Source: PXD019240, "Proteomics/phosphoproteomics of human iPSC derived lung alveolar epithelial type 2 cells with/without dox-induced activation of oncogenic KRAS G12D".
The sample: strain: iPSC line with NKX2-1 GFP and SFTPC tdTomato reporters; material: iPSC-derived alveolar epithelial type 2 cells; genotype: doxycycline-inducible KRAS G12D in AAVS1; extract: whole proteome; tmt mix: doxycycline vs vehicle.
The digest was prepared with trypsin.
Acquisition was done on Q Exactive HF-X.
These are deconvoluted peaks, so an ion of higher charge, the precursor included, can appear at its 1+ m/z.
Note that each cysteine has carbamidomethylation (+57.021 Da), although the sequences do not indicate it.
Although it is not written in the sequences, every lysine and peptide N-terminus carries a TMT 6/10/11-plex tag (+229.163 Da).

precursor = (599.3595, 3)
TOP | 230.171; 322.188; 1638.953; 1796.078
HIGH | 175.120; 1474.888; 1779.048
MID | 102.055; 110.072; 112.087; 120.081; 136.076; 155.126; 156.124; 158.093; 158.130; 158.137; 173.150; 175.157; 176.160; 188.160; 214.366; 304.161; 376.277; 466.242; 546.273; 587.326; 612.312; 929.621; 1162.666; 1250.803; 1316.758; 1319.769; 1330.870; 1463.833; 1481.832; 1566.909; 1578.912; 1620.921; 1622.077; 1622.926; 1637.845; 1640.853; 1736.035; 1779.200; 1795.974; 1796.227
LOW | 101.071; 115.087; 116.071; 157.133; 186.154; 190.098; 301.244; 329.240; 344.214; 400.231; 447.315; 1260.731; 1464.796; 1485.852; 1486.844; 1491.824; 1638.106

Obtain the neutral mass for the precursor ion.
The value is 1795.057 Da, the product of (m/z − 1.00728) and 3.

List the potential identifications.
NSDVKKDFR
Chance of being right: 95%
Lower-ranked matches: n/a

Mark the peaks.
175.120 y1 | 322.188 y2 | 1250.803 y6 | 344.214 b1 | 546.273 b3 | 1474.888 b7 | 158.093 y1-NH3 | 1796.078 prec | 929.621 int DVKK | 112.087 immonium R-NH3 | 120.081 immonium F | 230.171 tag ion